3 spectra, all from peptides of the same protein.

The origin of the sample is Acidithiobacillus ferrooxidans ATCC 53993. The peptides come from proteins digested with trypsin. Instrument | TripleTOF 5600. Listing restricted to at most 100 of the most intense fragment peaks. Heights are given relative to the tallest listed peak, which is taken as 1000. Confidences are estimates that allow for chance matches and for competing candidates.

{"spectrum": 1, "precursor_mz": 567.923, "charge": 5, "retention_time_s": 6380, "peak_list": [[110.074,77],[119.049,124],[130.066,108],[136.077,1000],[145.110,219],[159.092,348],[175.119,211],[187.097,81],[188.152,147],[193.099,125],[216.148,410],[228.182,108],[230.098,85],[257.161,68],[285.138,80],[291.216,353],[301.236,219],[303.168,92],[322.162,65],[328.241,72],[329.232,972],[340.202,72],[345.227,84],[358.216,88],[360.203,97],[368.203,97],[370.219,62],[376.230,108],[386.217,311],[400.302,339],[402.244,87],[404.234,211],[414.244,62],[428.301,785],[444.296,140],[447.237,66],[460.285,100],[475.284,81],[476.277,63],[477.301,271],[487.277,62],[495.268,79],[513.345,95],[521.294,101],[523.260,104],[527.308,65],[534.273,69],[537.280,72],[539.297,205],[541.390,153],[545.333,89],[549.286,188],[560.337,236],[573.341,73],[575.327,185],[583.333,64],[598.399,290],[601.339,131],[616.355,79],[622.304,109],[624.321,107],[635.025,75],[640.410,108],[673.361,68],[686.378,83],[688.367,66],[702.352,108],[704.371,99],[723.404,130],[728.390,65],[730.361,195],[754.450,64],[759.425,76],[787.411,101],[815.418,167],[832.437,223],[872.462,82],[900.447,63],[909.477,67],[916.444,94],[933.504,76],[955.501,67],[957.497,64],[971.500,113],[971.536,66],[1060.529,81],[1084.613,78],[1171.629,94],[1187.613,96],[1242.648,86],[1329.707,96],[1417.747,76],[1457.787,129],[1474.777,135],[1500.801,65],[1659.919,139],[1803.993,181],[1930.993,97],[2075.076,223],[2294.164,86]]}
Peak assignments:
136.077 → imm. Y
145.110 → intact tag
175.119 → y1
188.152 → a1
216.148 → b1
257.161 → y2-NH3
301.236 → a2
329.232 → b2
400.302 → a3
428.301 → b3
541.390 → b4
575.327 → y5
598.399 → b5
635.025 → y17+++
673.361 → y18+++
686.378 → y6-H2O
704.371 → y6
815.418 → y7-NH3
832.437 → y7
933.504 → b8
971.500 → y8-NH3
1084.613 → y9-NH3
1171.629 → y10-NH3
1242.648 → y11-NH3
1417.747 → y13
1474.777 → y14
1803.993 → y16
2075.076 → y19
Proposed sequence: [iTRAQ4plex]-ALVLGYGDVGK[iTRAQ4plex]GSAASLRQEGMIVR
Confidence in the match: firm
Competing matches: none close

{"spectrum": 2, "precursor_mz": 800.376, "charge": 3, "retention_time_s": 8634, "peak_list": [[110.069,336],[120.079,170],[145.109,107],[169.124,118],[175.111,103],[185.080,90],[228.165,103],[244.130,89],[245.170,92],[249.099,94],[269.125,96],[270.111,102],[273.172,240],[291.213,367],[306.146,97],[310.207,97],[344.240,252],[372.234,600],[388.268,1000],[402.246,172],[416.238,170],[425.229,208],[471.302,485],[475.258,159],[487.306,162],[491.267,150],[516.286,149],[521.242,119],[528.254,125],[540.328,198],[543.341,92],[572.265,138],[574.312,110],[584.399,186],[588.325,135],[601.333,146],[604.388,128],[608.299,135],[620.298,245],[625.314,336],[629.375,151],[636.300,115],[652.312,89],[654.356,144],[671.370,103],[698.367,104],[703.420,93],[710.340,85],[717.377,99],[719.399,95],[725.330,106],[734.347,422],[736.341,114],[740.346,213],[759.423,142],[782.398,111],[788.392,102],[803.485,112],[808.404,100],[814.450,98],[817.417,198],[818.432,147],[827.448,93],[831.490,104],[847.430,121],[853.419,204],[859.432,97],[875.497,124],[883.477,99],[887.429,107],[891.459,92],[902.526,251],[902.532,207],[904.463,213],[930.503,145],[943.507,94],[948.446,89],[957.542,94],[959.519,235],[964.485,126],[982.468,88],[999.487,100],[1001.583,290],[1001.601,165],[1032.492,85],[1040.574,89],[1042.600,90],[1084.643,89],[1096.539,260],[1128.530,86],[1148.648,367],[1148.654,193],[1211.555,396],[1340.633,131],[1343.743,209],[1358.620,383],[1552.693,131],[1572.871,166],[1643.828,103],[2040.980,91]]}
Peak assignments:
110.069 → imm. H
120.079 → imm. F
145.109 → intact tag
245.170 → a2
273.172 → b2
344.240 → a3
372.234 → b3
471.302 → b4
620.298 → b5
625.314 → y5
652.312 → b11++
734.347 → b6
740.346 → y6
847.430 → b7
853.419 → y7
887.429 → b8-NH3
904.463 → b8
982.468 → y8
1211.555 → y10
1358.620 → y11
1552.693 → y13
Proposed sequence: [iTRAQ4plex]-GAVVC[Methylthio]NIGHFDNEIDTAFMR
Confidence in the match: firm
Competing matches: none close

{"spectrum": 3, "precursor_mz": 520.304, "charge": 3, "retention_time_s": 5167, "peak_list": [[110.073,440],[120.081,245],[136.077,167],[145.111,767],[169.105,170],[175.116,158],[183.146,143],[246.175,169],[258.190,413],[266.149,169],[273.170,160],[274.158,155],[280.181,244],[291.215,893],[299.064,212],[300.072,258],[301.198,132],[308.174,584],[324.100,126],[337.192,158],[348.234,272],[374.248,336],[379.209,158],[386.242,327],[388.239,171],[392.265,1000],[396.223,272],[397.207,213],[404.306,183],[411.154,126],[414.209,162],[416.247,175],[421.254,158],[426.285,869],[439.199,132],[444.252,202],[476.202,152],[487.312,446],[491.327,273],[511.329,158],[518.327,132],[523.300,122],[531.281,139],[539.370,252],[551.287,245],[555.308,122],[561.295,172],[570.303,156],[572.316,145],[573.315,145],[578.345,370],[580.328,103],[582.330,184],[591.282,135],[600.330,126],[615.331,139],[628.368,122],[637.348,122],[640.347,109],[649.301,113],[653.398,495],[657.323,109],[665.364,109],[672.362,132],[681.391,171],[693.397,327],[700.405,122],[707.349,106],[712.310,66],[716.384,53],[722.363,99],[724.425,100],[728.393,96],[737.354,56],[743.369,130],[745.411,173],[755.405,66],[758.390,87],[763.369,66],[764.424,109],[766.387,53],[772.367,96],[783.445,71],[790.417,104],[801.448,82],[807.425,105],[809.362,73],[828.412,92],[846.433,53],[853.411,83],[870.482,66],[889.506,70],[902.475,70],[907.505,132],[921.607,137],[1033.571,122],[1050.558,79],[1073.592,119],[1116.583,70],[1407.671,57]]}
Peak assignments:
145.111 → intact tag
258.190 → b1
291.215 → y1
374.248 → y2-H2O
392.265 → y2
396.223 → int PAIN
426.285 → b3
491.327 → y3
539.370 → b4
653.398 → b5
693.397 → y5
790.417 → y6-NH3
807.425 → y6
1050.558 → b9-H2O
1116.583 → y9-NH3
Proposed sequence: [iTRAQ4plex]-IPAINVNDSVTK[iTRAQ4plex]
Confidence in the match: firm
Competing matches: none close

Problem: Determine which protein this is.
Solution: Adenosylhomocysteinase (ahcY, A0A2W1K676).

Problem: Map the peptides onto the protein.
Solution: IPAINVNDSVTK (180-191), ALVLGYGDVGKGSAASLRQEGMIVR (221-245), GAVVCNIGHFDNEIDTAFMR (312-331).

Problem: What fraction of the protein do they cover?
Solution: 12% coverage, from 57 of 468 residues.